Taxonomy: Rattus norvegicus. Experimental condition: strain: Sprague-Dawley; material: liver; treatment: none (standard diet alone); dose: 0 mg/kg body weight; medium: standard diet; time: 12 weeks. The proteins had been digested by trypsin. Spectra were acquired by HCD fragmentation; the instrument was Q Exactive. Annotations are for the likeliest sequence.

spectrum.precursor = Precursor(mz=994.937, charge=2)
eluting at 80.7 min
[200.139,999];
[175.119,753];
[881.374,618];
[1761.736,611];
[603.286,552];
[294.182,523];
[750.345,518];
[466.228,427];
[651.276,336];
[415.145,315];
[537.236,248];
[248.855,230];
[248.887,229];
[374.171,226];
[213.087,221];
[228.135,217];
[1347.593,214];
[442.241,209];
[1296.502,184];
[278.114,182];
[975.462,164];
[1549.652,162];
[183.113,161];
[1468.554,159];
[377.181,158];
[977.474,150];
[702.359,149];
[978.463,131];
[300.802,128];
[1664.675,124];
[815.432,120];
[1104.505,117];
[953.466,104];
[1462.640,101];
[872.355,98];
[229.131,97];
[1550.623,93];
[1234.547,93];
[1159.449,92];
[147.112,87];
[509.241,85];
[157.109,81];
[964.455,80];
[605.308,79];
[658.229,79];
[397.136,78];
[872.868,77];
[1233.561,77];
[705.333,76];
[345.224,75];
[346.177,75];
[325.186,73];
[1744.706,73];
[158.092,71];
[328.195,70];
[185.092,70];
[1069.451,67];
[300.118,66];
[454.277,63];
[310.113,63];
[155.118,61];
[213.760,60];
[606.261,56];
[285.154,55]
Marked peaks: 147.112 y1, 185.092 internal PD-CO, 200.139 a2, 213.087 internal PD, 228.135 b2, 294.182 y2, 300.118 internal PDS, 310.113 internal HGD, 325.186 b3, 415.145 internal PDSD, 466.228 y4, 509.241 b5-H2O, 603.286 y5, 658.229 internal PDSDNE, 702.359 y6, 815.432 y7, 872.355 y15-H2O++, 872.868 y15-NH3++, 881.374 y15++, 975.462 y8, 1104.505 y9, 1233.561 y10, 1347.593 y11, 1462.640 y12, 1549.652 y13, 1664.675 y14, 1744.706 y15-NH3, 1761.736 y15
Rank 1: NLPDSDNEEC[Carbamidomethyl]LVHGDFK, high
Modifications: carbamidomethylation on C10 | Molecular formula: C83H125N23O32S | Calculated monoisotopic mass: 1987.8582 Da | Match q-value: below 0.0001 | Taxon: Rattus norvegicus | Measured neutral mass: 1987.859 Da